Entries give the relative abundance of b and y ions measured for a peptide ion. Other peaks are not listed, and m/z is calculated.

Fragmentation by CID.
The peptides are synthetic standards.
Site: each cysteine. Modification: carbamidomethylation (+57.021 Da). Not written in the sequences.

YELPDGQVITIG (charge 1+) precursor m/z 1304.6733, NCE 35
    618.277; 20 (b5)
    803.357; 60 (b7)
    899.483; 160 (y9)
    902.425; 190 (b8)
    1012.567; 90 (y10)
    1015.509; 380 (b9)
    1116.557; 280 (b10)
    1229.641; 999 (b11)

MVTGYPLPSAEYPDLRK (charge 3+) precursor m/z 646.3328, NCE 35
    231.116; 30 (b2)
    332.164; 10 (b3)
    396.224; 10 (y6^2)
    552.249; 70 (b5)
    588.306; 30 (y10^2)
    628.378; 80 (y5)
    693.375; 480 (y12^2)
    774.906; 90 (y13^2)
    791.441; 10 (y6)
    803.417; 130 (y14^2)
    853.941; 999 (y15^2)
    903.475; 60 (y16^2)

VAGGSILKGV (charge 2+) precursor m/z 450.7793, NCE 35
    171.113; 270 (b2)
    175.108; 90 (y2)
    228.134; 40 (b3)
    285.156; 40 (b4)
    303.203; 160 (y3)
    337.216; 20 (y7^2)
    363.729; 20 (b8^2)
    365.727; 50 (y8^2)
    372.188; 40 (b5)
    392.240; 130 (b9^2)
    401.245; 70 (y9^2)
    416.287; 210 (y4)
    485.272; 80 (b6)
    529.371; 130 (y5)
    598.356; 100 (b7)
    616.403; 150 (y6)
    673.424; 90 (y7)
    726.451; 170 (b8)
    730.446; 999 (y8)
    783.472; 100 (b9)
    801.483; 150 (y9)

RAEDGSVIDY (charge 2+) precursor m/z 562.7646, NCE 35
    182.081; 140 (y1)
    297.108; 549 (y2)
    357.188; 20 (b3)
    358.172; 30 (b7^2)
    410.192; 170 (y3)
    414.714; 100 (b8^2)
    472.215; 430 (b4)
    509.261; 40 (y4)
    529.237; 10 (b5)
    616.269; 70 (b6)
    715.337; 519 (b7)
    768.341; 10 (y7)
    828.421; 999 (b8)
    943.448; 529 (b9)